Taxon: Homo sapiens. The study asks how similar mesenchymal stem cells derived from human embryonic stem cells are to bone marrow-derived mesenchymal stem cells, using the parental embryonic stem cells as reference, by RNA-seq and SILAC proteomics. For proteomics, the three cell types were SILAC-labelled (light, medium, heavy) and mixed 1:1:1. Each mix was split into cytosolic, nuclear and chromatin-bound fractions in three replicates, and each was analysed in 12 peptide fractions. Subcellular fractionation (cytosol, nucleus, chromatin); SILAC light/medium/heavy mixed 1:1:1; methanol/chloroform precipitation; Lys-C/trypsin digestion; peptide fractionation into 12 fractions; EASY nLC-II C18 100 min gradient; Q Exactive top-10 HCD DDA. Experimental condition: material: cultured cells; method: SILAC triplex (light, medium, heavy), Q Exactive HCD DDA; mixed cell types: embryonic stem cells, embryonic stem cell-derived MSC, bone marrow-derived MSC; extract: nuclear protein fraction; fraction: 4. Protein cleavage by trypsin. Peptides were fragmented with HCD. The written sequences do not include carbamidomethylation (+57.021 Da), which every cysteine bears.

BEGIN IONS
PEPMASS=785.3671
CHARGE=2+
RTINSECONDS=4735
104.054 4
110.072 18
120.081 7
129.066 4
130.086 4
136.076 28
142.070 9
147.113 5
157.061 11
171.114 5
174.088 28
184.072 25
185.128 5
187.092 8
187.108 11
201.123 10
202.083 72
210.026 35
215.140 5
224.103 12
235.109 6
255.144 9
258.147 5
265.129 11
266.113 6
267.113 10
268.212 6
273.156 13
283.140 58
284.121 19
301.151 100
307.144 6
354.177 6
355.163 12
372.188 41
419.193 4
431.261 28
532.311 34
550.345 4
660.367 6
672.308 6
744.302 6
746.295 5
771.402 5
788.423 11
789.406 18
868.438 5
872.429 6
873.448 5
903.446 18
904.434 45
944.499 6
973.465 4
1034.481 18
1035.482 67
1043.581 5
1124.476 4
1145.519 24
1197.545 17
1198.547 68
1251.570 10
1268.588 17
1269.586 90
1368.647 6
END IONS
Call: NSVAYMDQ[Deamidated]QTGNLK, fairly confident, 95%
Mods: deamidation on Q8; Monoisotopic mass: 1568.7141 Da; Mass error: +3.5 ppm; Bonds covered: 10 of 13; Source protein: Collagen alpha-1(I) chain (COL1A1, P02452); Residues: 1372-1385; Taxon: Homo sapiens; Observed mass: 1568.720 Da
Annotation:
147.113: y1 +K
431.261: y4 +GNL
532.311: y5 +T
660.367: y6 +Q
789.406: y7 +Q[Deamidated]
904.434: y8 +D
1035.482: y9 +M
1198.547: y10 +Y
1269.586: y11 +A
1368.647: y12 +V
202.083: b2 +NS
301.151: b3 +V
372.188: b4 +A
130.086: y1-NH3
771.402: y7-H2O
1251.570: y11-H2O
184.072: b2-H2O
283.140: b3-H2O
284.121: b3-NH3
354.177: b4-H2O
355.163: b4-NH3
174.088: a2
273.156: a3
171.114: int VA
187.108: int SV
235.109: int AY
258.147: int SVA
104.054: imm M
136.076: imm Y